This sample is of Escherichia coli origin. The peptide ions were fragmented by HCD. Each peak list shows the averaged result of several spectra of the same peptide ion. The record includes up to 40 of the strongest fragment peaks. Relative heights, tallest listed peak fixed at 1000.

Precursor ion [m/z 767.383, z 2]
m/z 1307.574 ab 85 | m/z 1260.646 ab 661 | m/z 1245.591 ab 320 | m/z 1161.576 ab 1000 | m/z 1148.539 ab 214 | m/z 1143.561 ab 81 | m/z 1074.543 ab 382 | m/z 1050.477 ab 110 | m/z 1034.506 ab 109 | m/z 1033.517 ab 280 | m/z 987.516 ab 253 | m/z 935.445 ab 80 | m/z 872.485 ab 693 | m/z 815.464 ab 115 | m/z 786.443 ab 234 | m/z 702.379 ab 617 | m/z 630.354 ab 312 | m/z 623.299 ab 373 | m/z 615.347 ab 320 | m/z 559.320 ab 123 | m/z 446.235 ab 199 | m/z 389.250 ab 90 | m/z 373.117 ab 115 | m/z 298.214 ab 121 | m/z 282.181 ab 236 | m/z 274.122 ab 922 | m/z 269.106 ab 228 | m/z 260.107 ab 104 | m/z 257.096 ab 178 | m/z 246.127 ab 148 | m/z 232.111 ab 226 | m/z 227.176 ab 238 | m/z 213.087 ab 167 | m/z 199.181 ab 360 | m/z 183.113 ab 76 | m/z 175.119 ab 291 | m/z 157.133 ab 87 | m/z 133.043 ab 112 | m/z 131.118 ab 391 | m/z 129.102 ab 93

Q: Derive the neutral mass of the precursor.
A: 1532.751 Da; that is (m/z − 1.00728) times 2.

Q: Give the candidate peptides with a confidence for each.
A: IC[Carbamidomethyl]VSSDGISPELTR
Est. probability: 0.99

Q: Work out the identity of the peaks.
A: 175.119 -> y1, 389.250 -> y3, 615.347 -> y5, 702.379 -> y6, 815.464 -> y7, 872.485 -> y8, 987.516 -> y9, 1074.543 -> y10, 1161.576 -> y11, 1260.646 -> y12, 274.122 -> b2, 1143.561 -> y11-H2O, 246.127 -> a2, 232.111 -> int C[Carbamidomethyl]V-CO, 260.107 -> int C[Carbamidomethyl]V, 133.043 -> imm(C(cam))

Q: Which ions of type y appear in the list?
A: y1, y3, y5, y6, y7, y8, y9, y10, y11 and y12.

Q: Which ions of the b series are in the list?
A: b2.

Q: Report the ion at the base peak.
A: The annotation at m/z 1161.576 is y11, which stands for the last 11 residues (SSDGISPELTR), charge 1+.

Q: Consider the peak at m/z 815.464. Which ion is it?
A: You are looking at y7 at m/z 815.464, which corresponds to the last 7 residues (ISPELTR), charge 1+.